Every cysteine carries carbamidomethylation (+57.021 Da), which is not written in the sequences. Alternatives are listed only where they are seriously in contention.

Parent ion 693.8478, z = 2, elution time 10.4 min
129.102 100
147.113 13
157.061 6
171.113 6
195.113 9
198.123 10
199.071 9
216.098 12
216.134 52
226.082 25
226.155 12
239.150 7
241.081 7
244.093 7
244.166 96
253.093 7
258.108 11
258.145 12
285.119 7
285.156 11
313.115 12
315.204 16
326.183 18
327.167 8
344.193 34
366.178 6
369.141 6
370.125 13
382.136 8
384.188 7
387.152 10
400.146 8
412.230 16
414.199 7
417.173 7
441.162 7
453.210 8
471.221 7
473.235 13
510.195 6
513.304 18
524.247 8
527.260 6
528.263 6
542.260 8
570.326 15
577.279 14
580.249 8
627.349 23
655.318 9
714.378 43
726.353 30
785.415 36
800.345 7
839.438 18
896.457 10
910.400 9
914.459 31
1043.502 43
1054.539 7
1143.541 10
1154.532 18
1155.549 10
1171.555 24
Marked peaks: 147.11 -> y1 +K | 244.17 -> y2 +P | 315.20 -> y3 +A | 513.30 -> y5 +PT | 570.33 -> y6 +G | 627.35 -> y7 +G | 714.38 -> y8 +S | 785.42 -> y9 +A | 914.46 -> y10 +E | 1043.50 -> y11 +E | 1171.56 -> y12 +Q | 216.13 -> b2 +SK | 344.19 -> b3 +Q | 473.24 -> b4 +E | 129.10 -> y1-H2O | 226.16 -> y2-H2O | 896.46 -> y10-H2O | 1154.53 -> y12-NH3 | 577.28 -> y12-H2O^2 | 198.12 -> b2-H2O | 326.18 -> b3-H2O | 327.17 -> b3-NH3 | 800.35 -> b8-NH3 | 216.10 -> int. ASG | 258.11 -> int. QE | 369.14 -> int. QEE-H2O | 387.15 -> int. QEE
Sequence: SKQEEASGGPTAPK, firm
Chemical formula: C57H95N17O23
Calculated monoisotopic mass: 1385.6787 Da
Mass error: +1.7 ppm
Matched intensity: 66%
Bonds covered: 11 of 13
Taxon: Homo sapiens
Observed mass: 1385.681 Da
Residues the ladder does not order: S1-K2, P10-T11

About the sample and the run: The material is from Homo sapiens. Fragmentation = HCD.